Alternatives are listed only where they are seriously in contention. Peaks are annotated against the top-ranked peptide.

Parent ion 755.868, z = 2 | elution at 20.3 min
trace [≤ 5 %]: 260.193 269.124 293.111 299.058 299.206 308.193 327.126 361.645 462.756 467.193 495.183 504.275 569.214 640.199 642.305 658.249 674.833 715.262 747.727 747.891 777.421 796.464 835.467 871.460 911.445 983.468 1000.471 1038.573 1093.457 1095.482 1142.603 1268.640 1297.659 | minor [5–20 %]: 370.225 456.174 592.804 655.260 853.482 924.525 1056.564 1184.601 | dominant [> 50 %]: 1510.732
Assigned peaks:
| m/z | ion |
|---|---|
| 260.193 | y2 +IK |
| 370.225 | y7^2+ |
| 796.464 | y8 +G |
| 853.482 | y9 +G |
| 924.525 | y10 +A |
| 462.756 | y10^2+ |
| 1184.601 | y12 +EM |
| 592.804 | y12^2+ |
| 327.126 | b2 +YY |
| 456.174 | b3 +E |
| 658.249 | b5 +MA |
| 715.262 | b6 +G |
| 1093.457 | b10 |
| 835.467 | y9-H2O |
| 1510.732 | p |
Candidate sequences:
#1 YYEMAGGAHLGTIK (99%)
Modifications: none; Formula: C68H103N17O20S; Calculated monoisotopic mass: 1509.7286 Da; Share of listed intensity explained: 73%; Protein match: RhoGAP-domain-containing protein (PDIGIT_LOCUS14970, A0A9W4UTH5); Position in protein: 955-968; Organism: Periconia digitata; Measured neutral mass: 1509.721 Da; Order not fixed by the main ion series: A8-L10, G11-T12, I13-K14

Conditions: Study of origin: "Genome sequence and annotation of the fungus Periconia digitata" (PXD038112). The sample was sourced from Periconia digitata. The sample: strain: Y3 (CNCM I-4278); material: mycelium. The peptides result from digestion with trypsin. The instrument in this experiment was timsTOF Pro.